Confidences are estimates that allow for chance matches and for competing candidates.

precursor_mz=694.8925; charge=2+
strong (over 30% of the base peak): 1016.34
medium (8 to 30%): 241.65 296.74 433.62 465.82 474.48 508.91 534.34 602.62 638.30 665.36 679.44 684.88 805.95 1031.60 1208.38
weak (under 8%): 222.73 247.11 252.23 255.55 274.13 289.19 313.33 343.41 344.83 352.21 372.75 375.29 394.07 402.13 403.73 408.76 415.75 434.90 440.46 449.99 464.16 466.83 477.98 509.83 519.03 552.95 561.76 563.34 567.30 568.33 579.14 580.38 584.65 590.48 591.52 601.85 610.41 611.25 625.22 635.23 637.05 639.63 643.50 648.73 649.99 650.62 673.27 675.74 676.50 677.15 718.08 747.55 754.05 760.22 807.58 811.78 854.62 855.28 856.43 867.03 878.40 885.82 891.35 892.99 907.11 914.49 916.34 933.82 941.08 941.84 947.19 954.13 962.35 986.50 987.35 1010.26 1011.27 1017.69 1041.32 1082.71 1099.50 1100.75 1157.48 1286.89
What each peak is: 289.19 [y3], 402.13 [y4], 1016.34 [y9], 508.91 [y9^2+], 638.30 [y12^2+], 1100.75 [b10], 856.43 [b8-H2O], 1082.71 [b10-H2O]
Rank 1: LAGMPLYQLLGGR
Probability: 99%
Modified residues: none | Elemental formula: C63H105N17O16S | Source protein: Mannonate dehydratase (C8U37_10439, A0A2T5INJ3) | Residues: 104-116 | Species: Trichococcus patagoniensis | Measured neutral mass: 1387.770 Da | Residues the ladder does not order: A2-M4, P5-L9, G11-R13

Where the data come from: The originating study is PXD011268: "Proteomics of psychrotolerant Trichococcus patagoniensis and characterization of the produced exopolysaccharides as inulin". Source species: Trichococcus patagoniensis. Protease for the digest: trypsin. Data were collected with CID fragmentation on LTQ Orbitrap. The fragment scans are low resolution (about ±0.5 m/z).